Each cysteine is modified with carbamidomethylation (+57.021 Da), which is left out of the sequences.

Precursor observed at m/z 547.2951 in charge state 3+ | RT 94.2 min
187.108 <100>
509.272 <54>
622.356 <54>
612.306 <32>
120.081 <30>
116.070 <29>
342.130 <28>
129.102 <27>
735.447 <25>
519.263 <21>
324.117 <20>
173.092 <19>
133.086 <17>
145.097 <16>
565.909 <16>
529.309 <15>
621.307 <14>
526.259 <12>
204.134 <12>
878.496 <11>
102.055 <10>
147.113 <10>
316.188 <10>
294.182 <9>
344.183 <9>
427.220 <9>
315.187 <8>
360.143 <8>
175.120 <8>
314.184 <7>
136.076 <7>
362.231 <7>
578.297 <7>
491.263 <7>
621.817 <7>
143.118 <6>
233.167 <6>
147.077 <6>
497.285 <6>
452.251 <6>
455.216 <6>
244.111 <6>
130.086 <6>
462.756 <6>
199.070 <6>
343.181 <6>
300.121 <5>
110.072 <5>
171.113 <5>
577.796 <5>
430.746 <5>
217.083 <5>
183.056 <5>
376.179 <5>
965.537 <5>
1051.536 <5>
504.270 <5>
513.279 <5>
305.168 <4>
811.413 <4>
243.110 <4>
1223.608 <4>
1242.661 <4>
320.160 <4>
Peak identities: 187.108: y2 | 173.092: b2 | 320.160: b3 | 811.413: b7 | 462.756: b8++ | 513.279: b9++ | 577.796: b10++ | 621.307: b11++ | 504.270: b9-H2O++ | 1223.608: b11-H2O | 612.306: b11-H2O++ | 145.097: a2 | 344.183: internal-ELT | 578.297: internal-PHELT | 102.055: imm E | 110.072: imm H | 120.081: imm F
Rank 1: TAFKPHELTESVLPA - near certain
Precursor error: +1.1 ppm
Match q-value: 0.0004
From protein: Cytochrome b-c1 complex subunit 2, mitochondrial (QCR2, P07257)
Residues: 112-126
Organism: Saccharomyces cerevisiae
Specificity: one end was not made by the enzyme
Order taken from the database: T1-A2, K4-E7, V12-L13, P14-A15

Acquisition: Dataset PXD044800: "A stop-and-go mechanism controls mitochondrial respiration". organism=Saccharomyces cerevisiae. Recorded for this sample: material: mitochondria. The peptides result from digestion with trypsin. Spectrometer: Orbitrap Exploris 480.